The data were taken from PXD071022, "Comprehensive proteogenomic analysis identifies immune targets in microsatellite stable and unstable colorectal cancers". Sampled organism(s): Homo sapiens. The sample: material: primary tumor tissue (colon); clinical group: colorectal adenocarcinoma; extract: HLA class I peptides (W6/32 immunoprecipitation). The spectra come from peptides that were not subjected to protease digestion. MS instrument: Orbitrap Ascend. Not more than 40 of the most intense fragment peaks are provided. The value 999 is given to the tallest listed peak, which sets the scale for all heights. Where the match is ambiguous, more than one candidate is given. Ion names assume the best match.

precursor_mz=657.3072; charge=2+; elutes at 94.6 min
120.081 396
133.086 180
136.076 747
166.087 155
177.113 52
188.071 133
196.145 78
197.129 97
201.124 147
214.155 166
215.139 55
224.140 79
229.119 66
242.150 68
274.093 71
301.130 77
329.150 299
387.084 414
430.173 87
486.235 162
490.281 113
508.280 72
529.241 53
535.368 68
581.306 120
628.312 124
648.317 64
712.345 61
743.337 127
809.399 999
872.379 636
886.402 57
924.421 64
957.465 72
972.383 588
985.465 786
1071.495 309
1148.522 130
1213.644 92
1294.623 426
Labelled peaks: 985.47 b8; 136.08 imm(Y); 872.38 b7; 120.08 imm(F); 329.15 y2; 166.09 y1; 201.12 int. EV-28; 1148.52 b9; 743.34 b6; 628.31 b5; 430.17 b3; 301.13 b2; 957.47 a8; 229.12 int. EV; 529.24 b4
Proposed peptides:
1. YHEVVDEIYF: 99%
Modifications: none; Monoisotopic mass: 1312.5976 Da; Intensity explained: 46%; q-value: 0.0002; Stretches of unproven order: Y1-H2